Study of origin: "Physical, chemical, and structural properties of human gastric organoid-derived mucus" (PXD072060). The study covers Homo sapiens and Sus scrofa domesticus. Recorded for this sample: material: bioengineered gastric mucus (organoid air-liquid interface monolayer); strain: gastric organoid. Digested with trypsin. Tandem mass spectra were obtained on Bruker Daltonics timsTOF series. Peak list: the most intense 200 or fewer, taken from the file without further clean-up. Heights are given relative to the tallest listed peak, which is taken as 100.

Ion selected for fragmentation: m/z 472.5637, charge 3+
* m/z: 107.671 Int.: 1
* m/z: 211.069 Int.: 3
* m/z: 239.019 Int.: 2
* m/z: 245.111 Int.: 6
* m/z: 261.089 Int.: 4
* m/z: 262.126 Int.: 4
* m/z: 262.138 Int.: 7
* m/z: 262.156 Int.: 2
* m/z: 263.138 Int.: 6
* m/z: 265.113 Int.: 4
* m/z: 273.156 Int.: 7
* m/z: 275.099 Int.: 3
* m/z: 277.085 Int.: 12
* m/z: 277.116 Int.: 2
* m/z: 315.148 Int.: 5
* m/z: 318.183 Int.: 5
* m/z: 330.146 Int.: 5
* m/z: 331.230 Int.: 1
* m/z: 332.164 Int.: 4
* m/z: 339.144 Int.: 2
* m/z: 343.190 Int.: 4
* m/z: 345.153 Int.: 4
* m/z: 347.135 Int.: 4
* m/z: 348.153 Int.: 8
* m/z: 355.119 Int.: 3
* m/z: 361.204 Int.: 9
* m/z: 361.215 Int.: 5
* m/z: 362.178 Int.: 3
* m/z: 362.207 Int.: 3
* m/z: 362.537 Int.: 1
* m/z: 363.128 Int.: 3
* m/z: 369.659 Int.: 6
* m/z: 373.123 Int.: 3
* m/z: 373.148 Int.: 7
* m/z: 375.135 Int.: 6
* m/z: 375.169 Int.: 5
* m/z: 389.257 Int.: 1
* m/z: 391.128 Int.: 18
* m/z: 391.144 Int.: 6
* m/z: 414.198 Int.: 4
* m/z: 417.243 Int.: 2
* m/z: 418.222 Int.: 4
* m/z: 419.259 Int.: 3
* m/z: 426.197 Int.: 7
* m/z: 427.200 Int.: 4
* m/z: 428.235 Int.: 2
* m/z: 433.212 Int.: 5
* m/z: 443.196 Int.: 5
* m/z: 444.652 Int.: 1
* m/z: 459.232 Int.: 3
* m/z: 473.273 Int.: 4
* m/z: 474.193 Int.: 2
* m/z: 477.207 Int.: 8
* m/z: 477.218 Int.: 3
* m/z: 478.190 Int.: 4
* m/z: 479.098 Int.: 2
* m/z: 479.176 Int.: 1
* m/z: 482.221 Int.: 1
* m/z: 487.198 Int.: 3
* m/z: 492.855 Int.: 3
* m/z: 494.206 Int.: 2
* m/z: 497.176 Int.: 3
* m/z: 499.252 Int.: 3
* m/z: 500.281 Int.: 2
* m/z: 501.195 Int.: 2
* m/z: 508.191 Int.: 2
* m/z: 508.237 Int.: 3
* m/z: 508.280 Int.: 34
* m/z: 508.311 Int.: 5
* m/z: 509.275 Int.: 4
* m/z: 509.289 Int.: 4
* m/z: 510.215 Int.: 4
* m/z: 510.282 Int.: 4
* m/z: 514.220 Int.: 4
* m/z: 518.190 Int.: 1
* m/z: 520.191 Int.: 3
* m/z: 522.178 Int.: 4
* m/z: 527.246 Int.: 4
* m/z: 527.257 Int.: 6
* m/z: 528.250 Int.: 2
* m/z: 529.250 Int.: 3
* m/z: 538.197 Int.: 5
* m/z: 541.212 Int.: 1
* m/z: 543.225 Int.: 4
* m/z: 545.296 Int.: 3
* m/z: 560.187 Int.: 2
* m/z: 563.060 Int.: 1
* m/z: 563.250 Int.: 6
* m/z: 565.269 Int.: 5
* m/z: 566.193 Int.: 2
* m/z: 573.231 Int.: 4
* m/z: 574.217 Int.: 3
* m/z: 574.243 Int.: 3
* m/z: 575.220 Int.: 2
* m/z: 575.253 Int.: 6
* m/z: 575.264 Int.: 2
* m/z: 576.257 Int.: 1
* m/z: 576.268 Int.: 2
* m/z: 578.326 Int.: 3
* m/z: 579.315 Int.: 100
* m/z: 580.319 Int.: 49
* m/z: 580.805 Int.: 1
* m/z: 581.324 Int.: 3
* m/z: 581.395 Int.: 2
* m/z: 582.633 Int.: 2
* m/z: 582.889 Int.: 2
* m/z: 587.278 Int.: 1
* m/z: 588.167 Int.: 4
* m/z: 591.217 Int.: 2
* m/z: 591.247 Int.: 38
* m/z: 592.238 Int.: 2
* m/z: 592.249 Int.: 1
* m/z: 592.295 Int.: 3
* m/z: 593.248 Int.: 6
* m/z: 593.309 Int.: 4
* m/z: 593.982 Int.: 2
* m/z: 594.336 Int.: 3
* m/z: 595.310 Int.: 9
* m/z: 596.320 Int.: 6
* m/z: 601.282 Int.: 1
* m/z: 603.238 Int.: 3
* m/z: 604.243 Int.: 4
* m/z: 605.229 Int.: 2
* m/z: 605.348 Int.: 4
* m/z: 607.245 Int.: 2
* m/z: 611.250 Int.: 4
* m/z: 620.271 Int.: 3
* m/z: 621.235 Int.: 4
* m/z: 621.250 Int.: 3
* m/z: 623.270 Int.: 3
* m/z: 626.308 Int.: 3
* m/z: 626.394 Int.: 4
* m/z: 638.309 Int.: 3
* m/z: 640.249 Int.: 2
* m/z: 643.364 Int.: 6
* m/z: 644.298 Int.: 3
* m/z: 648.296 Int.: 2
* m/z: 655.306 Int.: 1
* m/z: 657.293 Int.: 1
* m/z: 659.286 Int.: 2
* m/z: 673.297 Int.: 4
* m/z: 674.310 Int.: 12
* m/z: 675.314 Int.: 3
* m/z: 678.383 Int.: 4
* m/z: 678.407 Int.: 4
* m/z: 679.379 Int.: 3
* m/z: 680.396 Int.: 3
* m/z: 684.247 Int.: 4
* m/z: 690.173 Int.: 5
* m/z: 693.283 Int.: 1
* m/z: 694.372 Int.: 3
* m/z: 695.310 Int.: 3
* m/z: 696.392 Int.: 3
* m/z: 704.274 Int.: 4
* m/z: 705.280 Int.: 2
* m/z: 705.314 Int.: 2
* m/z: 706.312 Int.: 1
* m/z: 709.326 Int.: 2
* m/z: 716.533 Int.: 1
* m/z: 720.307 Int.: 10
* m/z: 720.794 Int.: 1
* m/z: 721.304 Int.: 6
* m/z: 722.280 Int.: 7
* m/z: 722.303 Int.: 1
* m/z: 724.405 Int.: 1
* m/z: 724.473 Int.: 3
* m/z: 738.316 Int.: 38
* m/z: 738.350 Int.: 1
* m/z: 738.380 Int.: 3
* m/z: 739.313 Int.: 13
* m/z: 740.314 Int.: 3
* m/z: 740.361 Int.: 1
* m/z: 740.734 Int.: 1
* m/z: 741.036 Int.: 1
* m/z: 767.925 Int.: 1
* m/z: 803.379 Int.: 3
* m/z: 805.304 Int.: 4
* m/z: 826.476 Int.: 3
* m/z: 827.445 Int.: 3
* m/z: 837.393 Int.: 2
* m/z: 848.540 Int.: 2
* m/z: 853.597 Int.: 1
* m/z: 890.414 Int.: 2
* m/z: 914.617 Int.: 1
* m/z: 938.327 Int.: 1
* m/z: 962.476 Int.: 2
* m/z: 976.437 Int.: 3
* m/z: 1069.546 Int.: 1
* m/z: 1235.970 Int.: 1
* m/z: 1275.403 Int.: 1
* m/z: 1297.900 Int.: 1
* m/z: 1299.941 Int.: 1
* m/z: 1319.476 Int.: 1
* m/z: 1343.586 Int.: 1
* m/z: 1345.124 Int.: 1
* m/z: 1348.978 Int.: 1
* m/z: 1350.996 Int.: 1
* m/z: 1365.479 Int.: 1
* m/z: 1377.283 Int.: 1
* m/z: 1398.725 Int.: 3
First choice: TVM[+15.9949]ENFVAFVDK
Match probability: 90%
Modifications: oxidation on M3
Calculated mass: 1414.6803 Da
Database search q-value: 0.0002
Protein match: Albumin (ALB, P02769)
Residues: 569-580
Residues whose order the peaks leave open: T1-M3, D11-K12
Matched peaks:
y2-NH3	245.111
y2	262.138
internal M[+15.9949]E	277.085
internal FVA	318.183
b3-H2O	330.146
b3	348.153
y3	361.204
y3 isotope	362.207
internal M[+15.9949]EN	391.128
internal AFVD	433.212
b4	477.207
y4	508.280
b5-CH4SO	527.246
b5-CH4SO isotope	528.250
internal M[+15.9949]ENF	538.197
a5	563.250
b5-H2O	573.231
b5-NH3	574.217
b5-NH3 isotope	575.220
y5	579.315
y5 isotope	580.319
y5 2nd isotope	581.324
b5	591.247
b5 isotope	592.249
y6	678.383
b6-H2O	720.307
b6-H2O isotope	721.304
b6-H2O 2nd isotope	722.303
b6	738.316
b6 isotope	739.313
b6 2nd isotope	740.314
b7	837.393
b8-H2O	890.414